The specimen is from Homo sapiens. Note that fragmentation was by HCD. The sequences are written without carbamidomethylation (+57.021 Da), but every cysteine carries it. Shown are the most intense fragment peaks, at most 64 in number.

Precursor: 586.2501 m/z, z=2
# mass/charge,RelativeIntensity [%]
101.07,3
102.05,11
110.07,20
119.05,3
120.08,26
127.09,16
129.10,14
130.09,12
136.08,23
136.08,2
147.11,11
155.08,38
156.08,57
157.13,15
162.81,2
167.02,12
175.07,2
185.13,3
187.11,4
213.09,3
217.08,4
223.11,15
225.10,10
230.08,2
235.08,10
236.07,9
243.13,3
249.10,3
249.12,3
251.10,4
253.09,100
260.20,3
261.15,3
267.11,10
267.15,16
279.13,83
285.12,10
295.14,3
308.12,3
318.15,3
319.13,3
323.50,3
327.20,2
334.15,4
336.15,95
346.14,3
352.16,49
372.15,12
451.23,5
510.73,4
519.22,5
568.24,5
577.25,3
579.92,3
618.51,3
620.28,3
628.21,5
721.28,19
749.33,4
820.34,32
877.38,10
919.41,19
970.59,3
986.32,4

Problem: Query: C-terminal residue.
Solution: Histidine, H.

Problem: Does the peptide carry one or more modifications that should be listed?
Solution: No, there is none to report.

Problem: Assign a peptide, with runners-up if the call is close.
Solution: {"DHVVSDFSEH": "fairly confident, 90%"}

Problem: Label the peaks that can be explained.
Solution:
immonium E 102.05
immonium H 110.07
immonium F 120.08
y1 156.08
internal VS 187.11
internal SE 217.08
a2 225.10
b2-H2O 235.08
b2 253.09
y2-H2O 267.11
y2 285.12
b6-H2O++ 318.15
b3-H2O 334.15
b3 352.16
y3 372.15
b4 451.23
y4 519.22
precursor-H2O++ 577.25
y6 721.28
y7 820.34
y8 919.41

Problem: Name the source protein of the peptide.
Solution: Delta-1-pyrroline-5-carboxylate synthase (ALDH18A1, P54886), residues 768 to 777.

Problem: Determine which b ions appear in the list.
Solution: b2, b3 and b4.

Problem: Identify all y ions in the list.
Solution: y1, y2, y3, y4, y6, y7 and y8.